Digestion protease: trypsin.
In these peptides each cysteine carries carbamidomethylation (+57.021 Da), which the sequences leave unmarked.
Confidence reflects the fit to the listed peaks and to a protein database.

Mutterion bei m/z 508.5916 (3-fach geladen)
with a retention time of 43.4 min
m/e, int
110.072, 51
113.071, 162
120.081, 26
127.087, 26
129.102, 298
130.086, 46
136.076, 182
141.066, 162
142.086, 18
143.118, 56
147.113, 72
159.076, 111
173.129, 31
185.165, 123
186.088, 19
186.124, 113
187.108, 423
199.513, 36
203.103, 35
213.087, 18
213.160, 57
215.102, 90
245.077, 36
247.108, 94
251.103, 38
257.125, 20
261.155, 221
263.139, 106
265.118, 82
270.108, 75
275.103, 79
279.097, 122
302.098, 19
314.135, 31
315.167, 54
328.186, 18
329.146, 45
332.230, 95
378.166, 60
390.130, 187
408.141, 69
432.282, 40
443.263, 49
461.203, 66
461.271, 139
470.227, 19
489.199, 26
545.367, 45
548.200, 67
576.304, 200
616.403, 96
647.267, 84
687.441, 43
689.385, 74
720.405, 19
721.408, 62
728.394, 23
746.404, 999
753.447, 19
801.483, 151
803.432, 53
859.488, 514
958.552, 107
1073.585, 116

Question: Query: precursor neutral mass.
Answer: 1522.753 Da, obtained as 3 × (m/z − 1.00728).

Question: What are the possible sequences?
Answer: GTEYDVLGLDEGKK 0.99

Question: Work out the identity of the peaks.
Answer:
y1-H2O	129.102
y1-NH3	130.086
imm(Y)	136.076
b2-H2O	141.066
y1	147.113
b2	159.076
VL-CO internal	185.165
GK internal	186.124
DV-CO internal	187.108
VL internal	213.160
DV internal	215.102
DE internal	245.077
YD-CO internal	251.103
b3-H2O	270.108
YD internal	279.097
DEG internal	302.098
EGK internal	315.167
DVL internal	328.186
y3	332.230
YDV internal	378.166
EYD-H2O internal	390.130
EYD internal	408.141
y4-H2O	443.263
y4	461.271
b5-H2O	548.200
y5	576.304
b6-H2O	647.267
y6	689.385
y7-H2O	728.394
y7	746.404
y8	859.488
y9	958.552
y10	1073.585